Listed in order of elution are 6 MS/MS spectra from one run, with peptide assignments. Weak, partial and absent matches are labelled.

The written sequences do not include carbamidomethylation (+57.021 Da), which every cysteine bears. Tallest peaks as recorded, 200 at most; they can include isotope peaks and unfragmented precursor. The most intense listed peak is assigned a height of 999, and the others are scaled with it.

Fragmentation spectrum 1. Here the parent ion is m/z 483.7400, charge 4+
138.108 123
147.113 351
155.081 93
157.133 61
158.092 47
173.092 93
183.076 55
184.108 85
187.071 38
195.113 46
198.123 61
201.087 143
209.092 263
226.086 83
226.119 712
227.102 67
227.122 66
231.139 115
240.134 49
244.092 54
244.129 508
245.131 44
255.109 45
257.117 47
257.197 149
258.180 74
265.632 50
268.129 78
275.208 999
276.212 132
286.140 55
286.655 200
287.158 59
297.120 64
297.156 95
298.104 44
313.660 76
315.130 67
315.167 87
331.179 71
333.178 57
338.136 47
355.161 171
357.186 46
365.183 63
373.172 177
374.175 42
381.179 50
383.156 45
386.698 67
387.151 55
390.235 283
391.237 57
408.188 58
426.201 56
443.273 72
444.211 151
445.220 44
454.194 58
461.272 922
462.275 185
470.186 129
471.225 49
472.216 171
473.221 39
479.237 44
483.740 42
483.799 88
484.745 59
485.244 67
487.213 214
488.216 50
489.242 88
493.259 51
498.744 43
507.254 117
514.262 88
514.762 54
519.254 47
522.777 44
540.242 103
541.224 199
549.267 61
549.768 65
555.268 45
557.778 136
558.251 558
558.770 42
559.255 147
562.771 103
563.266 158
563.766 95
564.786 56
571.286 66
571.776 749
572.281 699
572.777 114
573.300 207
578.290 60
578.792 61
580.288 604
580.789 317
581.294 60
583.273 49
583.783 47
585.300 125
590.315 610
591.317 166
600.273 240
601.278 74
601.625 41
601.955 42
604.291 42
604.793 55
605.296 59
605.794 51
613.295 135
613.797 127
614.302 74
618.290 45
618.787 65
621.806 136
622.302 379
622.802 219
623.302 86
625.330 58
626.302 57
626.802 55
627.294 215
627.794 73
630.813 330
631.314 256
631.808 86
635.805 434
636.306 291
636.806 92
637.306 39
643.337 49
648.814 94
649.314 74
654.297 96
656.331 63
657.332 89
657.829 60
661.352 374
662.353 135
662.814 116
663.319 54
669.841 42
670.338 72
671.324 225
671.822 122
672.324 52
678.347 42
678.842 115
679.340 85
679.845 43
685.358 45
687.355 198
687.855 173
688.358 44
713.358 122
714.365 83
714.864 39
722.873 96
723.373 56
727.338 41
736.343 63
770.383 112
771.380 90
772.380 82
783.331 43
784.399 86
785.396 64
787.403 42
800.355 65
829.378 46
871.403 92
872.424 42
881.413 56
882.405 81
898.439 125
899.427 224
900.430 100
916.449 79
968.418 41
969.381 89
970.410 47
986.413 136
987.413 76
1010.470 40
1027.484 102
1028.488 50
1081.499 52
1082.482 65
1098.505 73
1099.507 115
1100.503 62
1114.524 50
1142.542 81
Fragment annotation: 147.113 = y1, 275.208 = y2, 138.108 = y2(2+), 390.235 = y3, 461.272 = y4, 231.139 = y4(2+), 590.315 = y5, 661.352 = y6, 331.179 = y6(2+), 573.300 = y10(2+), 630.813 = y11(2+), 687.355 = y12(2+), 722.873 = y13(2+), 244.129 = b2, 373.172 = b3, 487.213 = b4, 558.251 = b5, 507.254 = b9(2+), 1142.542 = b10, 571.776 = b10(2+), 635.805 = b11(2+), 257.197 = y2-H2O, 258.180 = y2-NH3, 286.655 = y5-H2O(2+), 643.337 = y6-H2O, 386.698 = y7-NH3(2+), 564.786 = y10-NH3(2+), 621.806 = y11-H2O(2+), 622.302 = y11-NH3(2+), 678.347 = y12-H2O(2+), 678.842 = y12-NH3(2+), 226.119 = b2-H2O, 227.102 = b2-NH3, 355.161 = b3-H2O, 470.186 = b4-NH3, 540.242 = b5-H2O, 541.224 = b5-NH3, 498.744 = b9-NH3(2+), 562.771 = b10-H2O(2+), 563.266 = b10-NH3(2+), 627.294 = b11-NH3(2+), 662.814 = b12-NH3(2+), 727.338 = b13-NH3(2+), 479.237 = precursor-NH3(4+), 173.092 = int(AE-CO), 183.076 = int(AE-H2O), 187.071 = int(AD), 201.087 = int(AE), 244.092 = int(EN), 297.120 = int(ENA-H2O), 315.130 = int(ENA), 315.167 = int(ADK), 357.186 = int(RAE), 387.151 = int(AEAD), 444.211 = int(EADK), 472.216 = int(DRAE), 485.244 = int(RAEQ), 227.122 = b2-H2O+i, 245.131 = b2+i, 276.212 = y2+i, 287.158 = y5-H2O(2+)+i, 374.175 = b3+i, 391.237 = y3+i, 462.275 = y4+i, 473.221 = int(DRAE)+i, 488.216 = b4+i, 559.255 = b5+i, 563.766 = b10-NH3(2+)+i, 572.281 = b10(2+)+i, 591.317 = y5+i, 622.802 = y11-NH3(2+)+i, 623.302 = y11-NH3(2+)+2i, 627.794 = b11-NH3(2+)+i, 631.314 = y11(2+)+i, 636.306 = b11(2+)+i, 636.806 = b11(2+)+2i, 637.306 = b11(2+)+3i, 662.353 = y6+i, 663.319 = b12-NH3(2+)+i, 679.340 = y12-NH3(2+)+i, 679.845 = y12-NH3(2+)+2i, 687.855 = y12(2+)+i, 688.358 = y12(2+)+2i, 723.373 = y13(2+)+i
Proposed peptides:
  DKENALDRAEQAEADKK with an M+1 precursor | 90%

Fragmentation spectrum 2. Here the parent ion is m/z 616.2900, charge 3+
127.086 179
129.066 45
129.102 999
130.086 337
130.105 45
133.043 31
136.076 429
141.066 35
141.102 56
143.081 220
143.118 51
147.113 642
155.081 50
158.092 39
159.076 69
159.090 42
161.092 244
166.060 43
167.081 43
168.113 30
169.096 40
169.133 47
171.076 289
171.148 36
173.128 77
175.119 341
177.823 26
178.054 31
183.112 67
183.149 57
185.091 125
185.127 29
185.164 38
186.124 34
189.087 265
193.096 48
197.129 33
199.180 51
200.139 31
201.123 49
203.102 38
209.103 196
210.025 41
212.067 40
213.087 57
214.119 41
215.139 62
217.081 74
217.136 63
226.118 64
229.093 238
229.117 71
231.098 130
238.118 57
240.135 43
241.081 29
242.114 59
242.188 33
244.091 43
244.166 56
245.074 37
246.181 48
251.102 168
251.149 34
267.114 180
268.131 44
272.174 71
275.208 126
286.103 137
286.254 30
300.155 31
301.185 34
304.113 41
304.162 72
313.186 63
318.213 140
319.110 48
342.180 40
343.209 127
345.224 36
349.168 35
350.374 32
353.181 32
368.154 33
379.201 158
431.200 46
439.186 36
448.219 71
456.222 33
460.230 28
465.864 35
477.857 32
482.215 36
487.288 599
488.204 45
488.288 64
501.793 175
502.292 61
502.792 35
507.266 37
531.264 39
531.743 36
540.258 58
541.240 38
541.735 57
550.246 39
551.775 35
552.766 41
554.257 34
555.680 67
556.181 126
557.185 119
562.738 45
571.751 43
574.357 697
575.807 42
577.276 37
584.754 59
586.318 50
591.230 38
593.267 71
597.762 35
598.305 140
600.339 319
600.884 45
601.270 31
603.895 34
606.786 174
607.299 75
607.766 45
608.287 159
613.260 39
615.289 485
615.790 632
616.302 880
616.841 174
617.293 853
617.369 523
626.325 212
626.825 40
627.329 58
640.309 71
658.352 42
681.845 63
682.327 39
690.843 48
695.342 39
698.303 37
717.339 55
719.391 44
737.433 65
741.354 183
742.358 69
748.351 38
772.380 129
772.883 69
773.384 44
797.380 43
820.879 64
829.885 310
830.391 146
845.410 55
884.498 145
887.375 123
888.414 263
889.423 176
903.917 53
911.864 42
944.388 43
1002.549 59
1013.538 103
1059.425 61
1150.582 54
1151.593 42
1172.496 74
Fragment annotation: 147.113 = y1, 246.181 = y2, 487.288 = y5, 737.433 = y7, 884.498 = y8, 1013.538 = y9, 507.266 = y9(2+), 1150.582 = y10, 575.807 = y10(2+), 626.325 = y11(2+), 690.843 = y12(2+), 772.380 = y13(2+), 829.885 = y14(2+), 189.087 = b2, 304.113 = b3, 129.102 = y1-H2O, 130.086 = y1-NH3, 681.845 = y12-H2O(2+), 682.327 = y12-NH3(2+), 820.879 = y14-H2O(2+), 171.076 = b2-H2O, 286.103 = b3-H2O, 161.092 = a2, 242.114 = int(PSG), 368.154 = int(ETH), 136.076 = Imm-Y, 130.105 = y1-H2O+i, 488.288 = y5+i, 626.825 = y11(2+)+i, 627.329 = y11(2+)+2i, 772.883 = y13(2+)+i, 773.384 = y13(2+)+2i, 830.391 = y14(2+)+i, 1151.593 = y10+i
Proposed peptides:
  STDYETHEFHLPSGVK | 99%

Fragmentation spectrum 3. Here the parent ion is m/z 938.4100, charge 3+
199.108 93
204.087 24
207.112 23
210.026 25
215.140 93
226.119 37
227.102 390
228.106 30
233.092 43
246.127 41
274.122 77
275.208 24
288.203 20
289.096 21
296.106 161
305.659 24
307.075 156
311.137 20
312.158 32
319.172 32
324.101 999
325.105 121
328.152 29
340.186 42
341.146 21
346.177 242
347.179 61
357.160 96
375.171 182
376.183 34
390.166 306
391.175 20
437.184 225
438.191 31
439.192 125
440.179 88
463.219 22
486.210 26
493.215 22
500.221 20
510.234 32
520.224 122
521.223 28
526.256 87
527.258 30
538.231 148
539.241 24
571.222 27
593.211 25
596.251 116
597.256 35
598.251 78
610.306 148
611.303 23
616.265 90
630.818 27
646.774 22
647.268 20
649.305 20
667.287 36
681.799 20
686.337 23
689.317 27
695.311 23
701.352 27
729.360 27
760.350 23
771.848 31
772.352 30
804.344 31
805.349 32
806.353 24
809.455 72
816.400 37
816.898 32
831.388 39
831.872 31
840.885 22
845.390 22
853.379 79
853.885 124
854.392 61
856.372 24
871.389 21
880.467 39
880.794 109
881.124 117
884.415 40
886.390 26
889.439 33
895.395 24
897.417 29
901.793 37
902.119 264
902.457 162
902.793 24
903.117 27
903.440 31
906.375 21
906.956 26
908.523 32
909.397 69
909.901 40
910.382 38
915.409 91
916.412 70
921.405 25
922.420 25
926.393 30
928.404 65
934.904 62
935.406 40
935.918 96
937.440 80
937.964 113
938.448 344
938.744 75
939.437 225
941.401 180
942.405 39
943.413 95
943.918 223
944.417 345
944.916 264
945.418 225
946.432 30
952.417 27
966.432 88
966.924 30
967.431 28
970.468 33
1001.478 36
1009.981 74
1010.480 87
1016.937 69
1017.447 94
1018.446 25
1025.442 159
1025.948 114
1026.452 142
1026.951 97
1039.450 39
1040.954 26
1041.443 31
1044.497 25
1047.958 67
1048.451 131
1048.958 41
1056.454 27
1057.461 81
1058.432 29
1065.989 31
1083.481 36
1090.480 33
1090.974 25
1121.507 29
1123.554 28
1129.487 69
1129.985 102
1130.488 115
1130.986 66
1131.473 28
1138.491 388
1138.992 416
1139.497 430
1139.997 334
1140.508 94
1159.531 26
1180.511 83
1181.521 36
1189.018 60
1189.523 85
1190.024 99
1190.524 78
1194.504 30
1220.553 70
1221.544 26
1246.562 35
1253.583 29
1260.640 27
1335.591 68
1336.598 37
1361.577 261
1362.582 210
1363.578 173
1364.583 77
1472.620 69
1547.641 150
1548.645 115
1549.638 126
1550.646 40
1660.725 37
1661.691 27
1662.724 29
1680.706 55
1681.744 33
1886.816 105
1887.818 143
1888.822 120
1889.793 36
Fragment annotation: 596.251 = y4, 667.287 = y5, 804.344 = y6, 941.401 = y7, 1361.577 = y11, 1547.641 = y13, 1660.725 = y14, 895.395 = y15(2+), 1886.816 = y16, 943.918 = y16(2+), 1025.442 = y17(2+), 1138.491 = y19(2+), 1189.018 = y20(2+), 324.101 = b2, 437.184 = b3, 538.231 = b4, 1472.620 = y12-H2O, 886.390 = y15-H2O(2+), 934.904 = y16-H2O(2+), 1016.937 = y17-NH3(2+), 1129.487 = y19-H2O(2+), 1180.511 = y20-NH3(2+), 520.224 = b4-H2O, 928.404 = b16-NH3(2+), 296.106 = a2, 510.234 = a4, 328.152 = int(TPE), 340.186 = int(PEL), 357.160 = int(CLT-H2O), 375.171 = int(CLT), 390.166 = int(PEY), 486.210 = int(AHNY), 616.265 = int(PEYPE), 325.105 = b2+i, 438.191 = b3+i, 521.223 = b4-H2O+i, 597.256 = y4+i, 805.349 = y6+i, 806.353 = y6+2i, 935.406 = y16-H2O(2+)+i, 942.405 = y7+i, 944.417 = y16(2+)+i, 944.916 = y16(2+)+2i, 945.418 = y16(2+)+3i, 1017.447 = y17-NH3(2+)+i, 1025.948 = y17(2+)+i, 1026.452 = y17(2+)+2i, 1026.951 = y17(2+)+3i, 1129.985 = y19-H2O(2+)+i, 1130.488 = y19-H2O(2+)+2i, 1130.986 = y19-H2O(2+)+3i, 1138.992 = y19(2+)+i, 1139.497 = y19(2+)+2i, 1139.997 = y19(2+)+3i, 1189.523 = y20(2+)+i, 1190.024 = y20(2+)+2i, 1190.524 = y20(2+)+3i, 1362.582 = y11+i, 1363.578 = y11+2i, 1364.583 = y11+3i, 1548.645 = y13+i, 1549.638 = y13+2i, 1550.646 = y13+3i, 1887.818 = y16+i, 1888.822 = y16+2i
Proposed peptides:
  YCLTPEYPELGEPAHN[+0.9840]HHAHNYY | 99%

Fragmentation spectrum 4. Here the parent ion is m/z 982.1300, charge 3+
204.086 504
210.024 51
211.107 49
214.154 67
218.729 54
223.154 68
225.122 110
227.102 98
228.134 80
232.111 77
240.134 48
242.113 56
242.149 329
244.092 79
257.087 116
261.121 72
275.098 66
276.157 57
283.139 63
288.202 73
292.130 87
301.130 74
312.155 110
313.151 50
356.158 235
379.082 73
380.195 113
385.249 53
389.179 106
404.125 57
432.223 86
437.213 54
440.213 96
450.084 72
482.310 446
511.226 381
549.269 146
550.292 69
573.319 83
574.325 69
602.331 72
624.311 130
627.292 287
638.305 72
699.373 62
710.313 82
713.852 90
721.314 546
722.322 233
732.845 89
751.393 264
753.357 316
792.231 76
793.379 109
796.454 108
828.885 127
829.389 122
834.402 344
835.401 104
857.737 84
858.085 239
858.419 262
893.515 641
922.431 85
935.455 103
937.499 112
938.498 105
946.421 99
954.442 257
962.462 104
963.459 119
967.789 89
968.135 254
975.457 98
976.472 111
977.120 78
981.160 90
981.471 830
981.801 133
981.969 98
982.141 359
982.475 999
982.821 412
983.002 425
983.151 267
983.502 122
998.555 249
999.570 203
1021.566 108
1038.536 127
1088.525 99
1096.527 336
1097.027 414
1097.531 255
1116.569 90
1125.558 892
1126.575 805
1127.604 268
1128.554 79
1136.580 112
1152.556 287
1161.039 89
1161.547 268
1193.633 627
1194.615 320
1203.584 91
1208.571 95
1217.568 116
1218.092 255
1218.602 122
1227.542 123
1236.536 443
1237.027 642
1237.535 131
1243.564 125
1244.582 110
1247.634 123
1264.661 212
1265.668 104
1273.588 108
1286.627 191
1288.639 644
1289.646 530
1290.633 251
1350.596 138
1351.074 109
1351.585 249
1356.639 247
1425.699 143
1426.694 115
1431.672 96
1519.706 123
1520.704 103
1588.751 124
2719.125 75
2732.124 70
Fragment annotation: 638.305 = y6, 751.393 = y7, 937.499 = y9, 1038.536 = y10, 1125.558 = y11, 1288.639 = y12, 1425.699 = y13, 1588.751 = y14, 1096.527 = y19(2+), 1161.039 = y20(2+), 1217.568 = y21(2+), 275.098 = b3, 511.226 = b5, 624.311 = b6, 753.357 = b7, 1243.564 = b11, 1356.639 = b12, 1519.706 = b13, 828.885 = b14(2+), 432.223 = y4-H2O, 1152.556 = y20-NH3(2+), 1208.571 = y21-H2O(2+), 257.087 = b3-H2O, 356.158 = b4-H2O, 976.472 = precursor-NH3(3+), 982.141 = precursor(3+), 380.195 = int(HIE), 829.389 = b14(2+)+i, 938.498 = y9+i, 982.475 = precursor(3+)+i, 1097.027 = y19(2+)+i, 1097.531 = y19(2+)+2i, 1289.646 = y12+i, 1426.694 = y13+i, 1520.704 = b13+i
Proposed peptides:
  [+43.0058]-GSSVHIEPYTELYHYSTSVITSSSTR | 90%

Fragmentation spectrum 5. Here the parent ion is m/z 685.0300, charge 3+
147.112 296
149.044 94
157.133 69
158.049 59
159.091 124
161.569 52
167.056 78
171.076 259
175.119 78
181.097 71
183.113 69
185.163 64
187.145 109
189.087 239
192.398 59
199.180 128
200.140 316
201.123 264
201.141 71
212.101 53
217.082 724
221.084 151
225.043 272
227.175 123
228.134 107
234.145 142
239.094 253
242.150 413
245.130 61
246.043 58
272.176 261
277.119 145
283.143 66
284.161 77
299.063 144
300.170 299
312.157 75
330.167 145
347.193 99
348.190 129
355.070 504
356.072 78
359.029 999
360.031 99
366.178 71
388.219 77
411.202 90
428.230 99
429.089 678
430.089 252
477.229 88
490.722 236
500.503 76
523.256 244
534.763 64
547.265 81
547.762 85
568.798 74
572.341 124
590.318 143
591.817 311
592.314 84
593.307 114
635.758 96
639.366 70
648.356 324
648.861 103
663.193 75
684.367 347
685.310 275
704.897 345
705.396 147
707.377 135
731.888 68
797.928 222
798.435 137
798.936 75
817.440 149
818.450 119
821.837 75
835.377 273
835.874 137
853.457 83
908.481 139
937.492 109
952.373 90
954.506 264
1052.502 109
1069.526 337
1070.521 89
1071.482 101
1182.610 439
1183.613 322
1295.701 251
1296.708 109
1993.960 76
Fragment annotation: 147.112 = y1, 234.145 = y2, 348.190 = y3, 477.229 = y4, 590.318 = y5, 817.440 = y7, 954.506 = y8, 1069.526 = y9, 1182.610 = y10, 591.817 = y10(2+), 1295.701 = y11, 648.356 = y11(2+), 704.897 = y12(2+), 797.928 = y13(2+), 217.082 = b2, 330.167 = b3, 731.888 = b12(2+), 937.492 = y8-NH3, 1052.502 = y9-NH3, 312.157 = b3-H2O, 853.457 = b7-NH3, 189.087 = a2, 366.178 = int(LDH), 428.230 = int(LQW), 159.091 = Imm-W, 592.314 = y10(2+)+i, 648.861 = y11(2+)+i, 705.396 = y12(2+)+i, 798.435 = y13(2+)+i, 798.936 = y13(2+)+2i, 818.450 = y7+i, 1070.521 = y9+i, 1183.613 = y10+i, 1296.708 = y11+i
Proposed peptides:
  TDLQWLILDHNLLENSK with an M+1 precursor | 90%

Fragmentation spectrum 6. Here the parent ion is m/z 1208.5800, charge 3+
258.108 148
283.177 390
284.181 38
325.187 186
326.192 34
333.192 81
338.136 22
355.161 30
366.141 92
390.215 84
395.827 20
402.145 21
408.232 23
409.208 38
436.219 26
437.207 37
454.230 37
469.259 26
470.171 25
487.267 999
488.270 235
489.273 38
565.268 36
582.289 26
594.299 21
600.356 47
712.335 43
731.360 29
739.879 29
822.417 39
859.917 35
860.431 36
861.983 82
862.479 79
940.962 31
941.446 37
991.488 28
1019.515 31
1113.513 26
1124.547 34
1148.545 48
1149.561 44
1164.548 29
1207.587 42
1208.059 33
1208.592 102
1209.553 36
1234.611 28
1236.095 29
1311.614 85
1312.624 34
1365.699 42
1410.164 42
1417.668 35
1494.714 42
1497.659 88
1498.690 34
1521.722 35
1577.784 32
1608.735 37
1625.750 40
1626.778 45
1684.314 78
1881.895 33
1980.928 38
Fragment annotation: 333.192 = y2, 390.215 = y3, 487.267 = y4, 600.356 = y5, 1019.515 = y9, 1148.545 = y10, 1311.614 = y11, 1625.750 = y13, 258.108 = b2, 355.161 = b3, 454.230 = b4, 582.289 = b5, 469.259 = y4-H2O, 1608.735 = y13-NH3, 1113.513 = y18-NH3(2+), 1410.164 = y24-H2O(2+), 338.136 = b3-NH3, 436.219 = b4-H2O, 437.207 = b4-NH3, 565.268 = b5-NH3, 712.335 = b6-NH3, 1124.547 = b11-H2O, 859.917 = b16-NH3(2+), 1881.895 = b17-NH3, 940.962 = b17-H2O(2+), 941.446 = b17-NH3(2+), 1980.928 = b18-NH3, 283.177 = int(PGK), 325.187 = int(PVQ), 284.181 = int(PGK)+i, 326.192 = int(PVQ)+i, 488.270 = y4+i, 489.273 = y4+2i, 1312.624 = y11+i
Proposed peptides:
  QEPVQFGEIGGHTQINYVQWYECGTTIPGKW with an M+1 precursor | 80%
  another sequence or form | 20%

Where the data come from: The sample material stems from Homo sapiens. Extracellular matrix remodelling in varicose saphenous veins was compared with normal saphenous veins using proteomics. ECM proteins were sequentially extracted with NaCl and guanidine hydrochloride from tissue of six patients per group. Sample conditions: material: saphenous vein tissue; clinical group: normal saphenous vein; extract: 4 M guanidine hydrochloride extract. The data were collected using HCD fragmentation.